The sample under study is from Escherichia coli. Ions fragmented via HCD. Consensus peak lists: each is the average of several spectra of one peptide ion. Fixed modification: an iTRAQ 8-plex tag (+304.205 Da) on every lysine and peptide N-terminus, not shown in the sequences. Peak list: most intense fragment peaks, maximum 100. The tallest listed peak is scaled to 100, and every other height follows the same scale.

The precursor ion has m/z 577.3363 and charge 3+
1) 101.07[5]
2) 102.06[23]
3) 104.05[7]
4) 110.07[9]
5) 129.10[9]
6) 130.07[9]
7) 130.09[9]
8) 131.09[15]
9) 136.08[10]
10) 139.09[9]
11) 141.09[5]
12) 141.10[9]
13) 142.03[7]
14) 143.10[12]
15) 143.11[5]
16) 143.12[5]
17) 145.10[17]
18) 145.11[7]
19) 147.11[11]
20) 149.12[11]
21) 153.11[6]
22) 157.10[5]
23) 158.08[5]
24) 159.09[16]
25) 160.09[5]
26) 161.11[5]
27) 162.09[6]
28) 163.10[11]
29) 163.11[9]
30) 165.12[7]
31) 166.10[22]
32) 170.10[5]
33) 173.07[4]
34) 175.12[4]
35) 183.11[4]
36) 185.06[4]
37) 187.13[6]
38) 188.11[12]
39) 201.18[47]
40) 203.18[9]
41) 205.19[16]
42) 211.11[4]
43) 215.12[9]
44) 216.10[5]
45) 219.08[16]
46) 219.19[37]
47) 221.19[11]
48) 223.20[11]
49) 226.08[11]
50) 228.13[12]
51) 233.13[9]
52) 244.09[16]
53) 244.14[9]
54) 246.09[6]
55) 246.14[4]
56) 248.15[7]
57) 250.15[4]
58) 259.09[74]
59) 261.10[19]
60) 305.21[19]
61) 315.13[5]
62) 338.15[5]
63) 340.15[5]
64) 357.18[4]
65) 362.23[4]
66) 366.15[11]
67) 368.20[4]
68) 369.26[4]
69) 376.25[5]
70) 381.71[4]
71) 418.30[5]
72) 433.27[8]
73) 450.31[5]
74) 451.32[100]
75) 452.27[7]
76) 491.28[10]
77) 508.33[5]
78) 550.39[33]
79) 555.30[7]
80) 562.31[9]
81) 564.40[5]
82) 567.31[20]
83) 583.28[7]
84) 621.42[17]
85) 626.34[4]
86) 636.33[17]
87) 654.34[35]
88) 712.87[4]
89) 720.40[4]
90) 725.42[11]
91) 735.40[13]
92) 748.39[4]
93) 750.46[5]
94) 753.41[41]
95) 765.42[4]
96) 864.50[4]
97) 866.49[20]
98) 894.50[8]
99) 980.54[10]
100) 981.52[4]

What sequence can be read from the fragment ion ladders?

With a charge of 3+, the precursor at m/z 577.3363 amounts to 1728.987 Da as a neutral molecule.

y series, C-terminal residue first, counted from water plus a proton (19.018):
y1 451.32: +432.30 = K(+304.21)
y2 550.39: +99.07 = V
y3 621.42: +71.03 = A
y4 750.46: +129.04 = E
y5 864.50: +114.04 = N
Interval from the last y ion to the full peptide (MH+): 865.49 = a stretch that the mass alone does not identify

b ions: N-terminus first, starting mass one proton (1.007):
b2 567.31: +566.30 = a gap consistent with D + F, or M + M, after taking off the terminal +304.21
b3 654.34: +87.03 = S
b4 753.41: +99.07 = V
b5 866.49: +113.08 = L/I
b6 980.54: +114.05 = N

What the steps support is <gap 566.30>SVLNEAVK; they leave the rest open. Each L may be isoleucine.

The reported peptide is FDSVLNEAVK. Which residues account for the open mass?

566.30 Da is [+304.2054]-FD, whose residues add up to 566.301.
Total: 1728.987 Da calculated, 1728.987 Da from the precursor.

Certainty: confident
Interpreted peaks: y1 = 451.32, y2 = 550.39, y3 = 621.42, y4 = 750.46, y5 = 864.50, b2 = 567.31, b3 = 654.34, b4 = 753.41, b5 = 866.49, b6 = 980.54, b3-H2O = 636.33, b4-H2O = 735.40, a3 = 626.34, a4 = 725.42, internal NEA = 315.13, internal LNE = 357.18, imm(E) = 102.06, cleaved tag = 305.21